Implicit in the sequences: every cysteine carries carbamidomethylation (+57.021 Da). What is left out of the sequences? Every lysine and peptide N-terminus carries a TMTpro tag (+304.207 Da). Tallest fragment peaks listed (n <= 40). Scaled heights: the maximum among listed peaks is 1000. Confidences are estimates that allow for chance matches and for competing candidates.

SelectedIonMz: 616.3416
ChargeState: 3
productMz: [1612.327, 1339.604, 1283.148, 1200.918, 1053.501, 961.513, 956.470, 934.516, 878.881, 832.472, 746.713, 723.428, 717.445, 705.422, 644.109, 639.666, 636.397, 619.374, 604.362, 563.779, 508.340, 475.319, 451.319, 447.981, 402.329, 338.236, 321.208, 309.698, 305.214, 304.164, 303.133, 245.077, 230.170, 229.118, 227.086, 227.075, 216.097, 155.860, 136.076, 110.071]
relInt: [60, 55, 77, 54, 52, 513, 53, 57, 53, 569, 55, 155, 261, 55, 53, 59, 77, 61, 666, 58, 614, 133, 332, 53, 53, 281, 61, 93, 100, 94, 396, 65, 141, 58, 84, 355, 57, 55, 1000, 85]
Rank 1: GLEIDEYSQGK (99%)
Calculated mass: 1845.9969 Da
Precursor mass error: +3.3 ppm
Observed mass: 1846.003 Da
Peptide ends: one end was not made by the enzyme
Identified fragments: 136.076 -> imm. Y | 216.097 -> int. SQ | 229.118 -> int. ID | 245.077 -> int. DE | 305.214 -> cleaved tag | 451.319 -> y1 | 475.319 -> b2 | 508.340 -> y2 | 604.362 -> b3 | 619.374 -> y3-17 | 636.397 -> y3 | 705.422 -> y4-18 | 717.445 -> b4 | 723.428 -> y4 | 832.472 -> b5 | 961.513 -> b6

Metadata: Peptides were generated by digestion with trypsin. Instrument = Orbitrap Exploris 480. Where isotope peaks gave a fragment's charge, it was converted to its singly charged m/z.